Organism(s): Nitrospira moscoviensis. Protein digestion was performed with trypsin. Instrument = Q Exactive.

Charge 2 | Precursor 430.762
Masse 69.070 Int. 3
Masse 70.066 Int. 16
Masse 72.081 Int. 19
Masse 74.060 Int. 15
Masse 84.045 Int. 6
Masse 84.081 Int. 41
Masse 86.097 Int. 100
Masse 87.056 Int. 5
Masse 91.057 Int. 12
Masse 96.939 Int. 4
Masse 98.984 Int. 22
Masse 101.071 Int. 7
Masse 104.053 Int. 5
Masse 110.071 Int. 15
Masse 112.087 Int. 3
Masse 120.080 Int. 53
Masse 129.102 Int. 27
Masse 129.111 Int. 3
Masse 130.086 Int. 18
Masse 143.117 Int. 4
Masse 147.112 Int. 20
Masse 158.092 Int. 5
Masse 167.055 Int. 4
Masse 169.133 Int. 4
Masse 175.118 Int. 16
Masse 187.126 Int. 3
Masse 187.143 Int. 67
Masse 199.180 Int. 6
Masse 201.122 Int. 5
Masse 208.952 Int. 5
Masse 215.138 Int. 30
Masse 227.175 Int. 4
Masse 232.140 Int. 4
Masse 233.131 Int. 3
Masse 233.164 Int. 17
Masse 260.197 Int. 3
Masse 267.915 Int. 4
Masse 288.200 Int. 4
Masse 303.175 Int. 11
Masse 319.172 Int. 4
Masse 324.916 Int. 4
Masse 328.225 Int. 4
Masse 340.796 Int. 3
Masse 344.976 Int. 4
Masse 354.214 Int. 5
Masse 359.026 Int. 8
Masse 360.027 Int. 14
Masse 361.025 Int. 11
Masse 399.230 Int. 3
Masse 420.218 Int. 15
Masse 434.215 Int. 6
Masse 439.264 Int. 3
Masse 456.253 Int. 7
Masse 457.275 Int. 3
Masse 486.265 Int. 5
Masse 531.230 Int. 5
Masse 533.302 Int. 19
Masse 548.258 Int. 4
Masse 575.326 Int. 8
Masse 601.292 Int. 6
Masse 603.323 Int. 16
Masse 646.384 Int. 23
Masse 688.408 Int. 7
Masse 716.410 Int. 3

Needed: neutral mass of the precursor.
Computed: 859.509 Da. Method: (m/z − 1.00728) × 2.

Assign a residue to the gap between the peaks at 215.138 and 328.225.
The interval measures 113.087 and matches leucine or isoleucine (L/I), residue mass 113.084.

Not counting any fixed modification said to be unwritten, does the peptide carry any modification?
No, none.

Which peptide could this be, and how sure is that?
TLILTGSR (0.99)

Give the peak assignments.
- y1, 175.118
- y3, 319.172
- y4, 420.218
- y5, 533.302
- y6, 646.384
- b2, 215.138
- b3, 328.225
- y1-NH3, 158.092
- a1, 74.060
- a2, 187.143
- imm. L/I, 86.097
- imm. R-NH3, 112.087
Likely co-fragmented peptide: KGAVTIATNMAGR/3 at m/z 430.57, with y2 232.140, y3 303.175, y4 434.215, b5 457.275, y5 548.258